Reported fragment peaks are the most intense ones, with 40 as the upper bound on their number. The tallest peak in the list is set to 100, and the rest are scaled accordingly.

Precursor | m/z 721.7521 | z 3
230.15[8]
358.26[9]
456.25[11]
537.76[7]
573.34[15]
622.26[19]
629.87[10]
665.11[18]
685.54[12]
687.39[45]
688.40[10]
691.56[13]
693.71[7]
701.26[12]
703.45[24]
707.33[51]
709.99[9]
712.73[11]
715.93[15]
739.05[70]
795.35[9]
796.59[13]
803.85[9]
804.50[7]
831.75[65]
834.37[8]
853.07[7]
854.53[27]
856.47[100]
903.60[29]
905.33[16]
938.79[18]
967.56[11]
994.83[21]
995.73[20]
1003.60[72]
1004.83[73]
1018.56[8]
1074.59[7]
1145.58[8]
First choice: [+229.1629]-QTLDFAIAC[+57.0215]K[+229.1629]TPALR
Match probability: 99%
Modified residues: a TMT 6/10/11-plex tag on the N-terminus, carbamidomethylation on C9 and a TMT 6/10/11-plex tag on K10
Molecular formula: C91[13C]8H165N23[15N]2O26S
Calculated monoisotopic mass: 2162.2287 Da
Error: +2.6 ppm
Share of listed intensity explained: 35%
Residues the ladder does not order: C9-K10, P12-A13, L14-R15
Fragment annotation: b1+ at 358.26, y4+ at 456.25, y7++ at 537.76, y8++ at 573.34, y9++ at 629.87, b4+ at 687.39, b4+ isotope at 688.40, precursor-H2O+++ at 715.93, y11++ at 739.05, y12++ at 796.59, b10++ at 803.85, b5+ at 834.37, y13++ at 853.07, b11++ at 854.53, b6+ at 905.33, b13++ at 938.79, b7+ at 1018.56, y7+ at 1074.59, y8+ at 1145.58

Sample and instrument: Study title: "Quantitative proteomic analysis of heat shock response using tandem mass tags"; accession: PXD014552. The biological material was derived from Saccharomyces cerevisiae. Recorded for this sample: run type: fraction series; method: TMT 2-plex, multinotch SPS-MS3, Orbitrap Fusion; fraction: super-fraction 2. The fragment scans are low resolution (about ±0.5 m/z).